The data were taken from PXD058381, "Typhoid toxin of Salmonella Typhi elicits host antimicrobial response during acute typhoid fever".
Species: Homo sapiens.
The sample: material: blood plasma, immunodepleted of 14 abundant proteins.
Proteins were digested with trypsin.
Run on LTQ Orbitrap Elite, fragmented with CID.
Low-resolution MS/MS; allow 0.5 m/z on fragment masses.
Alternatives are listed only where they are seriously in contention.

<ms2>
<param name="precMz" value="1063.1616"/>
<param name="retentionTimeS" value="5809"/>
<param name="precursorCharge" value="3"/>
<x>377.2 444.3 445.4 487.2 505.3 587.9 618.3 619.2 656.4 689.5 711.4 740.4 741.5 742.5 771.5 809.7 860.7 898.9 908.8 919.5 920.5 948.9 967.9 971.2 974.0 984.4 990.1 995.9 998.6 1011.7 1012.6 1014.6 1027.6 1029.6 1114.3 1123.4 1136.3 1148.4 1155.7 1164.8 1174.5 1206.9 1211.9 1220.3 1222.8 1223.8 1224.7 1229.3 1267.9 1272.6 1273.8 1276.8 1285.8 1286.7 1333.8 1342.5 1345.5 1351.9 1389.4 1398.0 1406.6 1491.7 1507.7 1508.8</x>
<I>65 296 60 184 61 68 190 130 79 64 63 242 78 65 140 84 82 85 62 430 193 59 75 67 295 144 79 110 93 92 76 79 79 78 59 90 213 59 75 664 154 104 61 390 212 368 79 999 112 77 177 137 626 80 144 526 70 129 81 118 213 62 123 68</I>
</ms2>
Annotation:
m/z 656.4: y5
m/z 771.5: y6 +D
m/z 1174.5: y9 +C[Carbamidomethyl]QD
m/z 587.9: y9^2
m/z 1273.8: y10 +V
m/z 1136.3: y19^2
m/z 1164.8: y20^2 +G
m/z 1229.3: y21^2 +E
m/z 1285.8: y22^2 +I
m/z 1342.5: y23^2 +L
m/z 1406.6: y24^2 +Q
m/z 377.2: b3 +[Formyl]-QGY
m/z 505.3: b4 +Q
m/z 618.3: b5 +L
m/z 860.7: b7 +IE
m/z 1155.7: y20-H2O^2
m/z 1220.3: y21-H2O^2
m/z 1276.8: y22-H2O^2
m/z 487.2: b4-H2O
m/z 1491.7: b13-NH3
m/z 998.6: b18-H2O^2
Interpretation: [Formyl]-QGYQLIEGNQVLHSFTAVC[Carbamidomethyl]QDDGTWHR
Confidence: medium, 75%